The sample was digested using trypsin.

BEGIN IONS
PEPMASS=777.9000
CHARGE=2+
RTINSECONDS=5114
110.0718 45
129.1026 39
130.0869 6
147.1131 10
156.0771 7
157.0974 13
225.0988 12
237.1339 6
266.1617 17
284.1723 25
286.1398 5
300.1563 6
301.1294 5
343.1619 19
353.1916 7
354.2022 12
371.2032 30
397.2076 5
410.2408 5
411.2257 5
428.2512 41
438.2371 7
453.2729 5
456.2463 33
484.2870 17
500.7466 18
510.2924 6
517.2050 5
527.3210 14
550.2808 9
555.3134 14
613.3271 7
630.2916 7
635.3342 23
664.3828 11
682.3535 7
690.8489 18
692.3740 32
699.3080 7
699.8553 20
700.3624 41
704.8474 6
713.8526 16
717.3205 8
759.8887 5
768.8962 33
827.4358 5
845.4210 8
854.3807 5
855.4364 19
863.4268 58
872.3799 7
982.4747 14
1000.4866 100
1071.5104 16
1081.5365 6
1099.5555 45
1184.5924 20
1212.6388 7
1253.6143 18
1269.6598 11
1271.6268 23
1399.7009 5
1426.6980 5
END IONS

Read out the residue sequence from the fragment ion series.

Precursor m/z = 777.9000, charge = 2+, neutral mass = 1553.785 Da.

y series | from C-terminus | start H2O + H+ (19.018):
y1 147.1131: +128.0953 = K
y2 284.1723: +137.0592 = H
y3 371.2032: +87.0309 = S
y4 484.2870: +113.0838 = L/I
y5 613.3271: +129.0401 = E
y6 700.3624: +87.0353 = S
y7 863.4268: +163.0644 = Y
y8 1000.4866: +137.0598 = H
y9 1099.5555: +99.0689 = V
y10 1212.6388: +113.0833 = L/I
y11 1269.6598: +57.0210 = G
MH+ - last y ion: 285.13 = a mass that would fit E + R, or V + W

b series, read from the N-terminus, beginning at a proton (1.007):
b(n) 157.0974: +156.0901 = a mass that would fit R, or G + V
b(n) 286.1398: +129.0424 = E
b(n) 343.1619: +57.0221 = G
b(n) 456.2463: +113.0844 = L/I
b(n) 555.3134: +99.0671 = V
b(n) 692.3740: +137.0606 = H
b(n) 855.4364: +163.0624 = Y
b(n) 1071.5104: +216.0740 = a mass that would fit D + T, or E + S
b(n) 1184.5924: +113.0820 = L/I
b(n) 1271.6268: +87.0344 = S
Mass difference, last b ion to MH+ minus H2O: 265.16 = a mass that would fit H + K

Putting the steps together: <156.0901>EGLVHYSELSHK. This is not a full sequence. Leu and Ile weigh the same, so both are written L.

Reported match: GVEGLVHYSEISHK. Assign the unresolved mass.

- GV: calculated 156.090, observed 156.0901
Total: 1553.784 Da calculated, 1553.785 Da from the precursor.

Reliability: near certain, 99%
Matched peaks:
- y8, 1000.4866
- y7, 863.4268
- imm H, 110.0718
- y9, 1099.5555
- y6, 700.3624
- a5, 428.2512
- a2, 129.1026
- b5, 456.2463
- precursor-H2O(2+), 768.8962
- b7, 692.3740
- y3, 371.2032
- y2, 284.1723
- b12, 1271.6268
- y11(2+), 635.3342
- b11, 1184.5924
- y12(2+), 699.8553
- b4, 343.1619
- b8, 855.4364
- b12-H2O, 1253.6143
- y8(2+), 500.7466
- y12-H2O(2+), 690.8489
- y2-H2O, 266.1617
- y4, 484.2870
- b10, 1071.5104
- a6, 527.3210
- b6, 555.3134
- y8-H2O, 982.4747
- b2, 157.0974
- internal SH, 225.0988
- y11, 1269.6598
- a7, 664.3828
- y1, 147.1131
- y9(2+), 550.2808
- y7-H2O, 845.4210
- b5-H2O, 438.2371
- y3-H2O, 353.1916
- y5, 613.3271
- y10, 1212.6388
- y6-H2O, 682.3535
- b13(2+), 704.8474
- y1-NH3, 130.0869
- y9-H2O, 1081.5365
- internal EGL, 300.1563
- internal VH, 237.1339
- b3, 286.1398
- internal HY, 301.1294
- internal HYSE, 517.2050